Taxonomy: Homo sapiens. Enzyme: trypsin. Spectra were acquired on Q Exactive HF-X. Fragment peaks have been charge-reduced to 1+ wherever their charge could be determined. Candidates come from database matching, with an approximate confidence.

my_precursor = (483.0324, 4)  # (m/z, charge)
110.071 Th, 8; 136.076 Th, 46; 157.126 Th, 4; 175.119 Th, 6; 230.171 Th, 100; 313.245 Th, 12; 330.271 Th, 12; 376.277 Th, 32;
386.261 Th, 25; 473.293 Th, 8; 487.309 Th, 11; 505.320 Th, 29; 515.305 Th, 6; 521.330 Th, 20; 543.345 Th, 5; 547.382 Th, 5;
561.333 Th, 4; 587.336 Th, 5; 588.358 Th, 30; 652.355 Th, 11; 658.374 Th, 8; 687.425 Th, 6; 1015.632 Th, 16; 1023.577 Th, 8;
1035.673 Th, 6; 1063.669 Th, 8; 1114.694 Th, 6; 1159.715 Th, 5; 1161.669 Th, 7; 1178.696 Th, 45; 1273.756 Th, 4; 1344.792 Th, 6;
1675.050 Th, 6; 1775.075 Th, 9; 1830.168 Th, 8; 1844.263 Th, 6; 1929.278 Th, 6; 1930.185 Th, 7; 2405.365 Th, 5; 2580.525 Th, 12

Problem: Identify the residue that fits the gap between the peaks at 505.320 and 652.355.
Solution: The spacing comes out at 147.035. That corresponds to methionine (M) with oxidation, residue mass 147.035.

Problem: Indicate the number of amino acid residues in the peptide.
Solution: 10 residues.

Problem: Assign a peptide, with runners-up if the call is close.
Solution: {"YK(tmt)ANK(tmt)DVM(ox)EK(tmt)": "firm"}

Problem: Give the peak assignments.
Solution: 230.171 is whole tag, 136.076 is imm(Y), 1178.696 is b6, 376.277 is y1, 588.358 is y3-CH4SO, 505.320 is y2, 521.330 is b2, 487.309 is y2-H2O, 652.355 is y3, 1063.669 is b5, 658.374 is internal ANK(tmt)D, 1161.669 is b6-NH3, 1344.792 is y8-CH4SO, 687.425 is y4-CH4SO, 1035.673 is a5, 587.336 is internal NK(tmt)D, 543.345 is internal K(tmt)AN, 1159.715 is y6-CH4SO, 1273.756 is y7-CH4SO

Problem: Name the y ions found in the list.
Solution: y1, y2 and y3.

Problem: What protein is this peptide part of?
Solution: Hepatoma-derived growth factor-related protein 2 (HDGFL2, Q7Z4V5), residues 529 to 538.

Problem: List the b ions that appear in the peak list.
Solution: b2, b5 and b6.